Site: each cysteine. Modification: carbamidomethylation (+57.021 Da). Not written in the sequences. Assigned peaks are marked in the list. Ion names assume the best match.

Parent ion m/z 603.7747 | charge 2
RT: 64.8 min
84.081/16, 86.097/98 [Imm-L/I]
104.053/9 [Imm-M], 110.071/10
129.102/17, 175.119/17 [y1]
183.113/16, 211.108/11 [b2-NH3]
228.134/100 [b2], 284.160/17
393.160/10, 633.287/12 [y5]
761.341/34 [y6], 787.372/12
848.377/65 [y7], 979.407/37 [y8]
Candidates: {"LNMSQEEAER": "near certain, 99%"}
Mods: none
Calculated monoisotopic mass: 1205.5347 Da
Error: +0.2 ppm
Cleavages seen: 5 of 9
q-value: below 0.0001
Protein: Eukaryotic translation initiation factor 3 subunit E (eif-3.E, O61820)
Location: 358-367
Protein's organism: Caenorhabditis elegans
Neutral mass: 1205.535 Da
Order not shown by the fragments: L1-N2, E6-E9

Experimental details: This sample is of Caenorhabditis elegans origin. Protease used: trypsin. MS instrument: Q Exactive HF | fragmentation: HCD.